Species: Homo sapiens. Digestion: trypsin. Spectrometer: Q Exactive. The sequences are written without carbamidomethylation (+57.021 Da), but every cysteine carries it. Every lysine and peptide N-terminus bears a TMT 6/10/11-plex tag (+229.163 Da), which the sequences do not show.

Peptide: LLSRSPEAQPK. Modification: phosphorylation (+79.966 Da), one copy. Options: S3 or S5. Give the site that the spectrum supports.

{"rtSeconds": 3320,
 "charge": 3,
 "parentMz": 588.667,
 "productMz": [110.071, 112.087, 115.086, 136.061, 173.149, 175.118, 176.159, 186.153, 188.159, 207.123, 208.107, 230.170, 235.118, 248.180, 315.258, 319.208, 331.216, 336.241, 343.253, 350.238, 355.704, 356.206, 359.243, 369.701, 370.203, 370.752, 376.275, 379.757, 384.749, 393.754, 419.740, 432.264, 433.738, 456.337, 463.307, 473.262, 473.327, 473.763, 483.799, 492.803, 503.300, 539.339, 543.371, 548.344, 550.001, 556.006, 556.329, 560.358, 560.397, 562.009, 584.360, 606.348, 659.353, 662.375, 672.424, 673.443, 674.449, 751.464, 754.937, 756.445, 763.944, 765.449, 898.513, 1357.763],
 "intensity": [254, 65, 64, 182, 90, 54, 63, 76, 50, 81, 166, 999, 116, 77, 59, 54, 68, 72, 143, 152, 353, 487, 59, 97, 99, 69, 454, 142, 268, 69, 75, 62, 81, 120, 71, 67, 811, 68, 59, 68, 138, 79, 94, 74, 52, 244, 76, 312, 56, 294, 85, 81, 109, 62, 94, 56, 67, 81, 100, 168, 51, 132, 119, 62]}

Localized to S5: LLSRS[+79.9663]PEAQPK. Modification at S5 explains b4++ at 350.238 and b3 at 543.371; modification at S3 does not.

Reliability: near certain, 99%
Matched peaks: 112.087 immonium R-NH3, 230.170 intact tag, 315.258 a1, 343.253 b1, 350.238 b4++, 376.275 y1, 384.749 b5-H3PO4++, 433.738 b5++, 456.337 b2, 473.262 b6-H2O++, 473.327 y2, 473.763 b6-H2O++ isotope, 543.371 b3, 556.006 parent-H3PO4+++, 584.360 y3-NH3, 662.375 y10-H3PO4++, 672.424 y4, 898.513 y6